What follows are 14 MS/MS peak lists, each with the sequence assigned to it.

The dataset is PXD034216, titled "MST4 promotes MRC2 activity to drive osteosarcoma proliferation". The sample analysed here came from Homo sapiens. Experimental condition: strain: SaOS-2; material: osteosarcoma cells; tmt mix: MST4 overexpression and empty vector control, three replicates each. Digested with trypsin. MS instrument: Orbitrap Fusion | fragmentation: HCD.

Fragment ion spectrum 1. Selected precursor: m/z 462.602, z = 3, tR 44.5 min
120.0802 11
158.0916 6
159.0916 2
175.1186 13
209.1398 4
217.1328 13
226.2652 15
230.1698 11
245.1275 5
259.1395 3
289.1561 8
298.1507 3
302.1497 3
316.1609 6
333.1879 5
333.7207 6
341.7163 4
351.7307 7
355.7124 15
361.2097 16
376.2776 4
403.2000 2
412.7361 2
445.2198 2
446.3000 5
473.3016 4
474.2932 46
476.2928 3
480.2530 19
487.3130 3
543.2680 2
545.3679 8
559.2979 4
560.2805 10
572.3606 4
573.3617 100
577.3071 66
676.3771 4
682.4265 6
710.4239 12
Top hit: [TMT6plex]-MIVHVPFGTR - 99%
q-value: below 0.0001
Observed mass: 1384.784 Da
What each peak is: 573.3617 = b3, 577.3071 = y5, 474.2932 = b2, 480.2530 = y4, 361.2097 = b1, 355.7124 = b4²⁺, 217.1328 = internal-PF-CO, 175.1186 = y1, 710.4239 = b4, 230.1698 = cleaved tag, 120.0802 = imm(F), 560.2805 = y5-NH3, 289.1561 = y5²⁺, 545.3679 = a3, 316.1609 = y3-NH3, 682.4265 = a4, 158.0916 = y1-NH3, 245.1275 = internal-PF, 333.1879 = y3, 446.3000 = a2, 559.2979 = y5-H2O, 676.3771 = y6, 302.1497 = internal-PFG, 259.1395 = y2-NH3

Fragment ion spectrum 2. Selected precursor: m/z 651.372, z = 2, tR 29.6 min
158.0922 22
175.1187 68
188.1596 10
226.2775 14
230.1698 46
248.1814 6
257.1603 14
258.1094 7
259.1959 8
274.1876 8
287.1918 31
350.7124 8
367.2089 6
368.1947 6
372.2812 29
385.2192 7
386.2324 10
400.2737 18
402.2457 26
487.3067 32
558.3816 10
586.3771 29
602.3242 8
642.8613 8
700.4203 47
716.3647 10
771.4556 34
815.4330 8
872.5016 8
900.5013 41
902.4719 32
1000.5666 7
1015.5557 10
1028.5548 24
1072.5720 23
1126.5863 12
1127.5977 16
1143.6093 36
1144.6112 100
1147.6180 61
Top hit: [TMT6plex]-GISVNAEQVR - 99%
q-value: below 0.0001
Observed mass: 1300.729 Da
What each peak is: 175.1187 = y1, 700.4203 = b5, 230.1698 = cleaved tag, 900.5013 = b7, 771.4556 = b6, 487.3067 = b3, 902.4719 = y8, 287.1918 = b1, 586.3771 = b4, 372.2812 = a2, 402.2457 = y3, 1028.5548 = b8, 158.0922 = y1-NH3, 400.2737 = b2, 257.1603 = y2-NH3, 558.3816 = a4, 716.3647 = y6, 1015.5557 = y9, 274.1876 = y2, 602.3242 = y5, 815.4330 = y7, 872.5016 = a7, 259.1959 = a1, 642.8613 = parent-NH3²⁺, 258.1094 = internal-EQ, 385.2192 = y3-NH3, 1000.5666 = a8

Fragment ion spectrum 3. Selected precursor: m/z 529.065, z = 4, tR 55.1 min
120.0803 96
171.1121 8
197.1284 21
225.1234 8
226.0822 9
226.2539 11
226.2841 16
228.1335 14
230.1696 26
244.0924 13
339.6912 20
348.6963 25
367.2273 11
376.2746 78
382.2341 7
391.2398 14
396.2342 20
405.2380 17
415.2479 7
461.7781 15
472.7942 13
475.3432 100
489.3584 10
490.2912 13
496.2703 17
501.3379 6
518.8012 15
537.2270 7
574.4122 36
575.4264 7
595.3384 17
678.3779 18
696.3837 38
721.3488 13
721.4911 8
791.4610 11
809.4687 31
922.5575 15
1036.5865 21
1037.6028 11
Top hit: [TMT6plex]-HEVTILGGLNEFVVK[TMT6plex] - 99%
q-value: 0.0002
Observed mass: 2112.231 Da
What each peak is: 475.3432 = y2, 120.0803 = imm(F), 376.2746 = y1, 696.3837 = b4, 574.4122 = y3, 809.4687 = b5, 230.1696 = cleaved tag, 348.6963 = b4²⁺, 1036.5865 = b8, 396.2342 = b5-H2O²⁺, 339.6912 = b4-H2O²⁺, 678.3779 = b4-H2O, 405.2380 = b5²⁺, 496.2703 = b2, 595.3384 = b3, 922.5575 = b6, 461.7781 = b6²⁺, 518.8012 = b8²⁺, 228.1335 = internal-LN, 244.0924 = internal-NE, 490.2912 = b7²⁺, 367.2273 = b1, 791.4610 = b5-H2O, 226.0822 = internal-NE-H2O, 171.1121 = internal-LG

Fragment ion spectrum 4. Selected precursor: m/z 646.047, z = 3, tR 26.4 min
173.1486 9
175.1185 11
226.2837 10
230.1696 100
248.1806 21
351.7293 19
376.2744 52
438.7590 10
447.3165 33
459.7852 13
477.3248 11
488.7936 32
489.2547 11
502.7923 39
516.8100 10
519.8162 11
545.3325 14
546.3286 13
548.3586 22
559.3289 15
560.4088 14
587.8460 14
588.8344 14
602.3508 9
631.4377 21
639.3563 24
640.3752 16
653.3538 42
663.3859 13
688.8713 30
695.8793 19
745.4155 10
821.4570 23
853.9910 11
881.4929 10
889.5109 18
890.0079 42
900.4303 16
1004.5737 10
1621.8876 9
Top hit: [TMT6plex]-TK[TMT6plex]TENSGEALAK[TMT6plex] - 99%
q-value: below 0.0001
Observed mass: 1935.119 Da
What each peak is: 230.1696 = cleaved tag, 376.2744 = y1, 653.3538 = b8²⁺, 447.3165 = y2, 688.8713 = b9²⁺, 631.4377 = y4, 640.3752 = parent-NH3³⁺, 588.8344 = b7²⁺, 459.7852 = b4²⁺, 745.4155 = b10²⁺, 516.8100 = b5²⁺

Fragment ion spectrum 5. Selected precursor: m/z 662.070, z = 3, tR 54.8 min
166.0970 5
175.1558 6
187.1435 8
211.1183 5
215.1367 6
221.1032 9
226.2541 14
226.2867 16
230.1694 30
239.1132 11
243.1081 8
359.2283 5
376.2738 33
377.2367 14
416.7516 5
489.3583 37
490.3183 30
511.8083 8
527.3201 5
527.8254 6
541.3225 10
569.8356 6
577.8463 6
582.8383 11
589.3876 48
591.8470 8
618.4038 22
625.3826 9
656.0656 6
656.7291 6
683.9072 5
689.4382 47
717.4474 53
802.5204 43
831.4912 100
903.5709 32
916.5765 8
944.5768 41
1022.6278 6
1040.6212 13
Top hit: [TMT6plex]-FLVQNIHTLAELK[TMT6plex] - 99%
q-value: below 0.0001
Observed mass: 1983.188 Da
What each peak is: 831.4912 = b5, 717.4474 = b4, 589.3876 = b3, 689.4382 = y4, 802.5204 = y5, 944.5768 = b6, 489.3583 = y2, 376.2738 = y1, 903.5709 = y6, 490.3183 = b2, 230.1694 = cleaved tag, 618.4038 = y3, 377.2367 = b1, 1040.6212 = y7, 582.8383 = b8-H2O²⁺, 239.1132 = internal-HT, 541.3225 = b7²⁺, 625.3826 = y9-H2O²⁺, 221.1032 = internal-HT-H2O, 243.1081 = internal-QN, 511.8083 = y7-H2O²⁺, 591.8470 = b8²⁺, 916.5765 = a6, 187.1435 = internal-TL-CO, 1022.6278 = y7-H2O, 215.1367 = internal-TL, 656.0656 = parent-H2O³⁺, 211.1183 = internal-HT-CO, 683.9072 = b10²⁺

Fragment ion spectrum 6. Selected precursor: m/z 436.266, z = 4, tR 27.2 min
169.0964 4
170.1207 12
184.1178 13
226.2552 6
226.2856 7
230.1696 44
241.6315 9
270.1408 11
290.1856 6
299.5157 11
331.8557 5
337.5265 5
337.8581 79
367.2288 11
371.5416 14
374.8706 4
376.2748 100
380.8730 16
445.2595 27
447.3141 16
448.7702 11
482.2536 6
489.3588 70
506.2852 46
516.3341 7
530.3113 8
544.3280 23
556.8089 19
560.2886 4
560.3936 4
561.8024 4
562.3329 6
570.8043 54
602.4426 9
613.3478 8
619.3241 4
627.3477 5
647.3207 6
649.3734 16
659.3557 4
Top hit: [TMT6plex]-HDGK[TMT6plex]DEIIK[TMT6plex] - 99%
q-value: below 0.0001
Observed mass: 1741.035 Da
What each peak is: 376.2748 = y1, 337.8581 = b5³⁺, 489.3588 = y2, 570.8043 = b6²⁺, 506.2852 = b5²⁺, 230.1696 = cleaved tag, 380.8730 = b6³⁺, 184.1178 = b1²⁺, 270.1408 = b3²⁺, 299.5157 = b4³⁺, 367.2288 = b1, 448.7702 = b4²⁺, 241.6315 = b2²⁺, 602.4426 = y3, 530.3113 = internal-DGK[TMT6plex], 482.2536 = b2, 627.3477 = b7²⁺, 659.3557 = internal-GK[TMT6plex]DE, 561.8024 = b6-H2O²⁺

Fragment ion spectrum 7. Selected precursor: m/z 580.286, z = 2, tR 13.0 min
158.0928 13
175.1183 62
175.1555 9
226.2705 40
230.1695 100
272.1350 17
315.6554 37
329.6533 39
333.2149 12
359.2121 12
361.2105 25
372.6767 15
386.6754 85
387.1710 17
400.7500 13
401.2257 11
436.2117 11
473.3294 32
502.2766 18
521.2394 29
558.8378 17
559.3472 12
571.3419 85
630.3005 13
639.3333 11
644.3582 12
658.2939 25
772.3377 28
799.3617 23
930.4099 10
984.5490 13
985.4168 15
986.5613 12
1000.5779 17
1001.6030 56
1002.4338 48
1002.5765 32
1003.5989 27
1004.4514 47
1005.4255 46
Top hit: [TMT6plex]-MC[Carbamidomethyl]HNVNR - 99%
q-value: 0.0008
Observed mass: 1158.557 Da
What each peak is: 230.1695 = cleaved tag, 386.6754 = b4²⁺, 175.1183 = y1, 521.2394 = b2, 772.3377 = b4, 658.2939 = b3, 361.2105 = b1, 799.3617 = y6, 502.2766 = y4, 272.1350 = y2-NH3, 158.0928 = y1-NH3, 630.3005 = a3, 333.2149 = a1, 436.2117 = b5²⁺, 639.3333 = y5

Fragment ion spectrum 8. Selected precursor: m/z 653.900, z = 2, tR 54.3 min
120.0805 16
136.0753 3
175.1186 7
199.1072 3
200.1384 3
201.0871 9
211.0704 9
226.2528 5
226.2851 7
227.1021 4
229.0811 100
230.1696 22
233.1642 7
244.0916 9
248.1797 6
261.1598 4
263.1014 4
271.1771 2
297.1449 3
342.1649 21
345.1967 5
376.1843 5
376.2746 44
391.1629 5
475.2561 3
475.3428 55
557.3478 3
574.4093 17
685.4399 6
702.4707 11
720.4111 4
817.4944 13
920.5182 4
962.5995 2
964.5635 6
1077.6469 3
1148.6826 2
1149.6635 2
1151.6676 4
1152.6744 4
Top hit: [TMT6plex]-DVLYLSVIR - 90%
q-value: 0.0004
Observed mass: 1305.785 Da
What each peak is: 230.1696 = cleaved tag, 175.1186 = y1, 345.1967 = b1, 720.4111 = b4, 920.5182 = b6, 557.3478 = b3, 136.0753 = imm(Y), 271.1771 = y2-NH3, 962.5995 = y8

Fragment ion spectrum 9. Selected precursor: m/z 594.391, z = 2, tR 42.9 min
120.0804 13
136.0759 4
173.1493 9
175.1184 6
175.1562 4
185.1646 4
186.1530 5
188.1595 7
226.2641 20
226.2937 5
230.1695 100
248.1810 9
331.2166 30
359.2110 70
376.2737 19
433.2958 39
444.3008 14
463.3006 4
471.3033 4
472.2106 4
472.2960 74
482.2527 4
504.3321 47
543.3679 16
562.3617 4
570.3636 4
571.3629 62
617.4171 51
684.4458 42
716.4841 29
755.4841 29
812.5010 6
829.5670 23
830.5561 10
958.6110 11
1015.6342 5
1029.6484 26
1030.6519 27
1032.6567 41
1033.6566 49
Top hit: [TMT6plex]-ELVLAGK[TMT6plex] - 99%
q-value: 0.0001
Observed mass: 1186.767 Da
What each peak is: 230.1695 = cleaved tag, 472.2960 = b2, 359.2110 = b1, 571.3629 = b3, 617.4171 = y4, 504.3321 = y3, 684.4458 = b4, 433.2958 = y2, 331.2166 = a1, 755.4841 = b5, 716.4841 = y5, 829.5670 = y6, 376.2737 = y1, 543.3679 = a3, 444.3008 = a2, 812.5010 = b6

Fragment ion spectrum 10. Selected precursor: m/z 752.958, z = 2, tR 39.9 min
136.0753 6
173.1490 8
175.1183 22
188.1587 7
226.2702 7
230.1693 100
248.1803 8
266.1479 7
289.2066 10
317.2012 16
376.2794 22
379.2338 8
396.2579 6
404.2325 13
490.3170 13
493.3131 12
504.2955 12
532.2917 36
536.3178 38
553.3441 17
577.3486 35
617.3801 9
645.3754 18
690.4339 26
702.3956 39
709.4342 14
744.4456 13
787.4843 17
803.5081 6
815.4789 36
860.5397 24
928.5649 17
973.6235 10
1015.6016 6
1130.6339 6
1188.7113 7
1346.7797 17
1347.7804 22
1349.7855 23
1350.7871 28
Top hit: [TMT6plex]-SSQLGIISNK[TMT6plex] - 99%
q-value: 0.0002
Observed mass: 1503.901 Da
What each peak is: 230.1693 = cleaved tag, 702.3956 = b5, 532.2917 = b3, 815.4789 = b6, 577.3486 = y3, 690.4339 = y4, 860.5397 = y6, 645.3754 = b4, 787.4843 = a6, 928.5649 = b7, 317.2012 = b1, 404.2325 = b2, 744.4456 = parent-NH3²⁺, 490.3170 = y2, 504.2955 = a3, 289.2066 = a1, 973.6235 = y7, 617.3801 = a4, 1188.7113 = y9, 1015.6016 = b8

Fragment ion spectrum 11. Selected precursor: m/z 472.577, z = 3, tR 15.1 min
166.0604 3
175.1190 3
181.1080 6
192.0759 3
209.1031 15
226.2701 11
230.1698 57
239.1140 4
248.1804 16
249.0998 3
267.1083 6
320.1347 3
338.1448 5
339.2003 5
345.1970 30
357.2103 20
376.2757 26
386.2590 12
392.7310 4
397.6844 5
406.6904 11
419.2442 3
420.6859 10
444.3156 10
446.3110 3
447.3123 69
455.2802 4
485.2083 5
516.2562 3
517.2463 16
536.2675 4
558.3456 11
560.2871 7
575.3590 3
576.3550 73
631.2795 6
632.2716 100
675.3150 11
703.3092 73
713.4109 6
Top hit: [TMT6plex]-DGDDAHEAK[TMT6plex] - 99%
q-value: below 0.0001
Observed mass: 1414.709 Da
What each peak is: 632.2716 = b4, 703.3092 = b5, 576.3550 = y3, 447.3123 = y2, 230.1698 = cleaved tag, 345.1970 = b1, 376.2757 = y1, 357.2103 = y4²⁺, 517.2463 = b3, 209.1031 = internal-AH, 675.3150 = a5, 558.3456 = y3-H2O, 420.6859 = b6²⁺, 267.1083 = internal-HE, 713.4109 = y4, 181.1080 = internal-AH-CO, 485.2083 = b7²⁺, 338.1448 = internal-AHE, 536.2675 = y8²⁺, 239.1140 = internal-HE-CO, 392.7310 = y5²⁺, 320.1347 = internal-AHE-H2O, 249.0998 = internal-HE-H2O

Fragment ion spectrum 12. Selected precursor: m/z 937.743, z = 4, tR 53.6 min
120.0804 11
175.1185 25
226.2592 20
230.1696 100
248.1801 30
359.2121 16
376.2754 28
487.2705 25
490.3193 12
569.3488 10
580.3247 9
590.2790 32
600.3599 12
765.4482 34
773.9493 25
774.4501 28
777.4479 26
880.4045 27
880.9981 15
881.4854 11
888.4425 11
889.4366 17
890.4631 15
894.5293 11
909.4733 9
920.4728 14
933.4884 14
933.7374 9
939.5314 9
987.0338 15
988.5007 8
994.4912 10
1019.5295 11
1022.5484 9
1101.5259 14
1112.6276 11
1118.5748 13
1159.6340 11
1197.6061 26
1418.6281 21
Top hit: [TMT6plex]-EQIC[Carbamidomethyl]EVEEGDK[TMT6plex]PDVDK[TMT6plex]AVEAAQVAFQR - 90%
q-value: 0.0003
Observed mass: 3746.943 Da
What each peak is: 230.1696 = cleaved tag, 765.4482 = y12-NH3²⁺, 774.4501 = y12²⁺ isotope, 777.4479 = y17³⁺, 773.9493 = y12²⁺, 175.1185 = y1, 487.2705 = b2, 1418.6281 = b10, 889.4366 = b5, 359.2121 = b1, 880.9981 = y14²⁺, 987.0338 = y16²⁺, 1101.5259 = b15²⁺, 933.4884 = parent-NH3⁴⁺, 1118.5748 = y10, 600.3599 = b3, 888.4425 = b11²⁺, 120.0804 = imm(F), 1019.5295 = y9, 994.4912 = b13²⁺, 933.7374 = parent-NH3⁴⁺ isotope, 988.5007 = b6

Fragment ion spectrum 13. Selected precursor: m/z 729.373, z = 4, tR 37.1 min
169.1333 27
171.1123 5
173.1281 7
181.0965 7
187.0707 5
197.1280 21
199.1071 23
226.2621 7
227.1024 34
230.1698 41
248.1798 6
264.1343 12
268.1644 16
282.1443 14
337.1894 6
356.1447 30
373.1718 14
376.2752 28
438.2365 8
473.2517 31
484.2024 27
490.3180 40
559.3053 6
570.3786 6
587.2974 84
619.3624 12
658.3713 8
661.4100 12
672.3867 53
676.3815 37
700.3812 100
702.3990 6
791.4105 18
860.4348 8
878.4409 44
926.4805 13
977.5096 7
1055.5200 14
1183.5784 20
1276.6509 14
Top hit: [TMT6plex]-AGDNIPEEQPVASTPTTVSDGENK[TMT6plex] - 99%
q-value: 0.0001
Observed mass: 2913.463 Da
What each peak is: 700.3812 = b5, 587.2974 = b4, 672.3867 = a5, 878.4409 = y6, 230.1698 = cleaved tag, 490.3180 = y2, 676.3815 = y4, 227.1024 = internal-PE, 473.2517 = b3, 356.1447 = internal-PEE, 376.2752 = y1, 484.2024 = internal-PEEQ, 169.1333 = internal-PV-CO, 199.1071 = internal-TP, 197.1280 = internal-PV, 1183.5784 = b9, 791.4105 = y5, 268.1644 = internal-PVA, 1055.5200 = b8, 1276.6509 = y10, 926.4805 = b7, 619.3624 = y3, 860.4348 = y6-H2O, 658.3713 = y4-H2O, 181.0965 = internal-TP-H2O, 977.5096 = y7, 559.3053 = a4, 171.1123 = internal-VA, 187.0707 = internal-GE

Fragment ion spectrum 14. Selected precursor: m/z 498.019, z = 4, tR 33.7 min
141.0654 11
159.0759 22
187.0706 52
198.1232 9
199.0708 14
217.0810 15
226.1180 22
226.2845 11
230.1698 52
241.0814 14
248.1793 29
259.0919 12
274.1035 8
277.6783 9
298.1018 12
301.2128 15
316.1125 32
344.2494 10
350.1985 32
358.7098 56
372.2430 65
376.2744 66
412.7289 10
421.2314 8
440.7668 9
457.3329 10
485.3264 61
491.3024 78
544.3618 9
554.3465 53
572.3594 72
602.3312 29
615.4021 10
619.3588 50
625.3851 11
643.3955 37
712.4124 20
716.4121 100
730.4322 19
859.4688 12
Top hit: [TMT6plex]-AALSASEGEEVPQDK[TMT6plex] - 99%
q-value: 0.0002
Observed mass: 1988.047 Da
What each peak is: 716.4121 = y4, 491.3024 = y2, 572.3594 = b4, 376.2744 = y1, 372.2430 = b2, 485.3264 = b3, 358.7098 = y4²⁺, 554.3465 = b4-H2O, 230.1698 = cleaved tag, 187.0706 = internal-EG, 619.3588 = y3, 643.3955 = b5, 316.1125 = internal-EGE, 350.1985 = y4-NH3²⁺, 602.3312 = y3-NH3, 226.1180 = internal-PQ, 159.0759 = internal-SA, 712.4124 = b6-H2O, 730.4322 = b6, 217.0810 = internal-SE, 241.0814 = internal-EE-H2O, 199.0708 = internal-SE-H2O, 859.4688 = b7, 298.1018 = internal-EGE-H2O, 259.0919 = internal-EE, 625.3851 = b5-H2O, 141.0654 = internal-SA-H2O, 344.2494 = a2, 615.4021 = a5, 457.3329 = a3, 198.1232 = internal-PQ-CO, 544.3618 = a4, 274.1035 = internal-SEG